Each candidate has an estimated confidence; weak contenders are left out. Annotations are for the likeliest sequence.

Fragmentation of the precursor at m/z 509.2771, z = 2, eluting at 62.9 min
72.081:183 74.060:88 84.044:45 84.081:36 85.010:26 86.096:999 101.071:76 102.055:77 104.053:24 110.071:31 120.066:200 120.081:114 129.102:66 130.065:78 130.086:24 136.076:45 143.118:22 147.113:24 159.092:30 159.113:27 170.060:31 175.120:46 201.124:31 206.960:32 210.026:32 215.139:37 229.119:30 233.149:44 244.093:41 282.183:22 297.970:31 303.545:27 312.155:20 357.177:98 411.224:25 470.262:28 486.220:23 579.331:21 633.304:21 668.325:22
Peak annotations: 120.066 is y1, 233.149 is y2, 229.119 is b2, 357.177 is b3, 470.262 is b4, 102.055 is y1-H2O, 215.139 is y2-H2O, 668.325 is b6-H2O, 201.124 is a2, 244.093 is internal DQ, 486.220 is internal DQIE, 72.081 is V immonium, 74.060 is T immonium, 84.044 is E-H2O immonium, 86.096 is L/I immonium, 101.071 is Q immonium
Assignment: LDQIESVIT
How sure: 99%
Mods: none | Molecular formula: C44H76N10O17 | Source protein: Inter-alpha-trypsin inhibitor heavy chain H2 (ITIH2, P19823) | Taxon: Homo sapiens | Observed mass: 1016.540 Da | Cleavage: one end was not made by the enzyme | Stretches of unproven order: L1-D2, E5-V7

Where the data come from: Sample source (organism): Homo sapiens. Conditions of this sample: material: aortic valve leaflet; extract: 4 M guanidine hydrochloride extract (core matrisome), deglycosylated. Proteins were proteolysed with trypsin. MS/MS on Q Exactive HF, fragmentation by HCD.